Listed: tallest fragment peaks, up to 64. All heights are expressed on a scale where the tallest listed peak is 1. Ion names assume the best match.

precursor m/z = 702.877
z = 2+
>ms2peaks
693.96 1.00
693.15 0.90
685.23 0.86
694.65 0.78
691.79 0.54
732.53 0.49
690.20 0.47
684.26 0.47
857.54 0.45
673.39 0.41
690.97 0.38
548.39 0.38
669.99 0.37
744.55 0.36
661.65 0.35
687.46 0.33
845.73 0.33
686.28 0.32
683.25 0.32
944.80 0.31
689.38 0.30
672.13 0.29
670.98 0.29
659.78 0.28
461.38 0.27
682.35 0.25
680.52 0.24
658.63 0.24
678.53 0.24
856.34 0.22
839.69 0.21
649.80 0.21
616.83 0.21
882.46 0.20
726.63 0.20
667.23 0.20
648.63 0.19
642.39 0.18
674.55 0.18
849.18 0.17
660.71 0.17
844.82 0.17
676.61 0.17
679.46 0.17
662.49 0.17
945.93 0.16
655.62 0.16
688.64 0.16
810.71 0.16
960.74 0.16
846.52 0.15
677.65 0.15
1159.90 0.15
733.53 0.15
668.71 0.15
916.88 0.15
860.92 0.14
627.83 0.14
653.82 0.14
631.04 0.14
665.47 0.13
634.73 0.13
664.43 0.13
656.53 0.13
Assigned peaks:
461.38 y4
548.39 y5 +S
661.65 y6 +L
732.53 y7 +A
845.73 y8 +I
659.78 y14++
673.39 b8
744.55 b9 +A
857.54 b10 +L
944.80 b11 +S
1159.90 b13 +QS
693.96 precursor-H2O++
662.49 y6 isotope
674.55 b8 isotope
733.53 y7 isotope
945.93 b11 isotope
Suggested sequence: SAAATSAIALSQSAR
Match confidence: high, 99%
Alternatives: none close
Elemental formula: C57H101N19O22 | Monoisotopic mass: 1403.7369 Da | Explained intensity: 30% | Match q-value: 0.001 | From protein: Alpha/beta hydrolase fold-5 domain-containing protein (SELMODRAFT_445559, D8SJJ6) | Residues: 13-27 | Taxon: Selaginella moellendorffii | Measured neutral mass: 1403.739 Da | Specificity: one end was not made by the enzyme | Stretches of unproven order: A2-A7, Q12-S13, A14-R15

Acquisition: The sample analysed here came from Selaginella moellendorffii. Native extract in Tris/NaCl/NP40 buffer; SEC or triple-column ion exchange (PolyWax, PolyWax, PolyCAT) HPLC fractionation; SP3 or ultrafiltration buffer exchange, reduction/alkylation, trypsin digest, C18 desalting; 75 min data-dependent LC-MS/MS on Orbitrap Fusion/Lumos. Experimental condition: run type: fraction series; material: green tissue; extract: native protein extract, size exclusion chromatography; fraction: SEC fraction 23. The protease used was trypsin. Instrument = Orbitrap Fusion Lumos. Fragment masses are of low resolution, good to about 0.5 m/z.